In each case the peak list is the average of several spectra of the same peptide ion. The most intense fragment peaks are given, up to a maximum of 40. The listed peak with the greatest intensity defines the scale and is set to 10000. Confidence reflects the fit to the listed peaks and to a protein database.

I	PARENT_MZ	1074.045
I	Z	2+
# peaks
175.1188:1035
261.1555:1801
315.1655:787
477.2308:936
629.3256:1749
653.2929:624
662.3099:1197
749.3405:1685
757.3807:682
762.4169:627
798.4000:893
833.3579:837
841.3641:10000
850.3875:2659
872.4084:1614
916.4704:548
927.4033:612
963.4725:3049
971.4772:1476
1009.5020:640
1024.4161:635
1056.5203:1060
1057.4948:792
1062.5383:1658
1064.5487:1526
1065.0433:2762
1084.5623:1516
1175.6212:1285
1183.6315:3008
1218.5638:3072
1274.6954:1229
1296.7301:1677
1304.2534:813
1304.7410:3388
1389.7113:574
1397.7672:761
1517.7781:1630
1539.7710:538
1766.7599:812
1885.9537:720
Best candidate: KADEK[+58.0055]GADVLVLTSGQTDNK
ID confidence: near certain, 99%
Elemental formula: C89H151N25O36
Share of listed intensity explained: 35%
Organism: Escherichia coli
Order not shown by the fragments: K1-D3, E4-K5, G6-A7, G15-Q16, T17-D18, N19-K20
Assigned peaks: 261.1555 y2 | 315.1655 b3 | 477.2308 y4 | 662.3099 y6 | 749.3405 y7 | 833.3579 y8-17 | 850.3875 y8 | 963.4725 y9 | 1062.5383 y10 | 1065.0433 p-18^2 | 1175.6212 y11 | 1274.6954 y12 | 1389.7113 y13 | 1517.7781 y15

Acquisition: Sample: Escherichia coli. These are HCD spectra.